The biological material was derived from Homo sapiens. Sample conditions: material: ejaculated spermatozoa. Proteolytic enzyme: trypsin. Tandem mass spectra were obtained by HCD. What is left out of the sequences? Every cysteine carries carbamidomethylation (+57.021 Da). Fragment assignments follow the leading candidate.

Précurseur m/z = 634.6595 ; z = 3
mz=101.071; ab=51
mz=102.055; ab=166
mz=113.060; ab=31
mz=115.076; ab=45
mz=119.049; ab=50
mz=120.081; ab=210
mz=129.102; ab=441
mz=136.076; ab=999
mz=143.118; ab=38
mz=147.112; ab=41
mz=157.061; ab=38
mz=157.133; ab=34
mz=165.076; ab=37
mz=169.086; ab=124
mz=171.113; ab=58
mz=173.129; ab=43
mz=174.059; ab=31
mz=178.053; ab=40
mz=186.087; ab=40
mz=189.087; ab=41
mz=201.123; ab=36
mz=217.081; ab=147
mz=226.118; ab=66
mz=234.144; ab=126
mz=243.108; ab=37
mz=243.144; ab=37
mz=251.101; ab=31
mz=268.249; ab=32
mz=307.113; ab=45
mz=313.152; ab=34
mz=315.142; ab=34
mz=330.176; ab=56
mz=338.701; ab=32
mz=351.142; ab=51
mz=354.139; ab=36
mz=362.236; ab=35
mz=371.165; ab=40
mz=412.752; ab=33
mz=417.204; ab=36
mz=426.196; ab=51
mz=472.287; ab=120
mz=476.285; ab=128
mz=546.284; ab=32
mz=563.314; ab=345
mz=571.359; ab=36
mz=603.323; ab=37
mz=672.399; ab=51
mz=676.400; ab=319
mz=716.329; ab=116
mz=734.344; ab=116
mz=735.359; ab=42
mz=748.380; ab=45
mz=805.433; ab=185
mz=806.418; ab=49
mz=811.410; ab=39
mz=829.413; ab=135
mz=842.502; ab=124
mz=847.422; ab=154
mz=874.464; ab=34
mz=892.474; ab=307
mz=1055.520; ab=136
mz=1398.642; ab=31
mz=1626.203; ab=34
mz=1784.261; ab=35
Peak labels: 147.112: y1; 234.144: y2; 362.236: y3; 476.285: y4; 563.314: y5; 676.400: y6; 338.701: y6++; 805.433: y7; 892.474: y8; 1055.520: y9; 734.344: b7; 847.422: b8; 129.102: y1-H2O; 546.284: y5-NH3; 874.464: y8-H2O; 354.139: b4-H2O; 716.329: b7-H2O; 829.413: b8-H2O; 102.055: a1; 173.129: int LS-CO; 186.087: int GQ; 189.087: int SE-CO; 201.123: int LS; 217.081: int SE; 243.108: int GGQ; 243.144: int NK; 251.101: int YS; 330.176: int SNK; 101.071: immonium Q; 120.081: immonium F; 136.076: immonium Y
Putative peptide: EGGQKSFLYSELSNKSK, very high
Elemental formula: C83H132N22O29 | Calculated mass: 1900.9531 Da | Mass error: +1.9 ppm | Matched intensity: 74% | Cleavages seen: 10 of 16 | Source protein: A-kinase anchor protein 4 (AKAP4, Q5JQC9) | Residues: 295-311 | Order taken from the database: E1-F7